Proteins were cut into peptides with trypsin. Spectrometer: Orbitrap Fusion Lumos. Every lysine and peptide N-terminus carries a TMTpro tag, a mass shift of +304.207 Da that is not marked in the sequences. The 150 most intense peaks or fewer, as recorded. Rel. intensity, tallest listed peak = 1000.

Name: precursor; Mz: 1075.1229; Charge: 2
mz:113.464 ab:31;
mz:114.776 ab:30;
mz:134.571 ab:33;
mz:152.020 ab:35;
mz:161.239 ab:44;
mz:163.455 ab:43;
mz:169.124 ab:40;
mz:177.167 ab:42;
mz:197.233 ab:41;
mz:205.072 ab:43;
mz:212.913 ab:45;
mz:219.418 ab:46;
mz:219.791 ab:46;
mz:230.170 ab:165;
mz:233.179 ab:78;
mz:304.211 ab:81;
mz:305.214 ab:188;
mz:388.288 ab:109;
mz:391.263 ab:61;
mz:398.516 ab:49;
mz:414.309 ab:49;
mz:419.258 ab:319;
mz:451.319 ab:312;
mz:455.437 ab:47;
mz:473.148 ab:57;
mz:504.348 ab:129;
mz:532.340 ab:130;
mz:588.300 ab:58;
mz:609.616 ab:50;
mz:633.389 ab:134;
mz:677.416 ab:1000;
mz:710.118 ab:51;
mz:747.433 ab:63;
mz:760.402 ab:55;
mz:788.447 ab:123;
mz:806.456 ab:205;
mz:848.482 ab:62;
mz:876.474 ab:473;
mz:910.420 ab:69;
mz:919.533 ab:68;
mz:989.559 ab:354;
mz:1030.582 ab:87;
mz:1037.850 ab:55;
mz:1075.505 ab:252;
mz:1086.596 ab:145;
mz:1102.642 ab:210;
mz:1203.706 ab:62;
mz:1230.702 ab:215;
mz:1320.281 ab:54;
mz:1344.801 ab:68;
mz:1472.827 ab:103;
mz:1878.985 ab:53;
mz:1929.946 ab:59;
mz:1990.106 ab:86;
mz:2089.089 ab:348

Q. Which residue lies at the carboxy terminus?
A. K = lysine.

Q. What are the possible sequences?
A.
#1 NITNELLQIEPEK (confidence 99%)

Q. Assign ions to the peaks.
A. 305.21 = cleaved tag | 391.26 = a(1) | 419.26 = b(1) | 451.32 = y(1) | 504.35 = a(2) | 532.34 = b(2) | 633.39 = b(3) | 677.42 = y(3) | 747.43 = b(4) | 788.45 = y(4)-H2O | 806.46 = y(4) | 848.48 = a(5) | 876.47 = b(5) | 919.53 = y(5) | 989.56 = b(6) | 1030.58 = y(6)-NH3 | 1102.64 = b(7) | 1230.70 = b(8) | 1472.83 = b(10)